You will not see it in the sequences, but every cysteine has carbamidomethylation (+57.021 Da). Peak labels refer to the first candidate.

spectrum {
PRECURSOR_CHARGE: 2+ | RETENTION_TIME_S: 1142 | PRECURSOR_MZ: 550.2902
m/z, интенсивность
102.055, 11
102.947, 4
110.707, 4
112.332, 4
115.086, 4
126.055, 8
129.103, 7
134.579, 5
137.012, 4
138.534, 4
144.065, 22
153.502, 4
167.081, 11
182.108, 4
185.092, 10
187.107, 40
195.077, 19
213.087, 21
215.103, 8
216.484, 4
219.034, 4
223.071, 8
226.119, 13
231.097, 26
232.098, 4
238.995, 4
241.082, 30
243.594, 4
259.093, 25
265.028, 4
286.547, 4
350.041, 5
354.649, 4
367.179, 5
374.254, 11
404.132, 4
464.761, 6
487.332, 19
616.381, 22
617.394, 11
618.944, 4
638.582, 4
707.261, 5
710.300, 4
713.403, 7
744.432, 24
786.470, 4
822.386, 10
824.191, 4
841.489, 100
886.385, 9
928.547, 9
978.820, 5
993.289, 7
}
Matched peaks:
y3 +ARK 374.254
y4 +I 487.332
y5 +E 616.381
y6 +Q 744.432
y7 +P 841.489
y8++ +S 464.761
b2 +[Acetyl]-ES 259.093
y1-H2O 129.103
b2-H2O 241.082
a1 144.065
a2 231.097
int SP-H2O 167.081
int SP 185.092
int PQ 226.119
imm. E 102.055
Ranked matches:
1) [Acetyl]-ESPQEIARK (99%)
Modifications: acetylation on the N-terminus
Error: -1.0 ppm
Backbone bonds with an ion: 6 of 8
Source protein: Sorbitol dehydrogenase (SORD, Q00796)
Residues: 227-235
Protein's organism: Homo sapiens
Measured neutral mass: 1098.566 Da
Residues whose order the peaks leave open: A7-K9

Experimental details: The specimen is from Homo sapiens. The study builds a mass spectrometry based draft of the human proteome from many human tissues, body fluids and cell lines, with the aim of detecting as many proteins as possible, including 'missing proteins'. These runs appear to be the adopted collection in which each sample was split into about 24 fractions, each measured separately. The protein sample was treated with trypsin for digestion. Method used for fragmentation: HCD.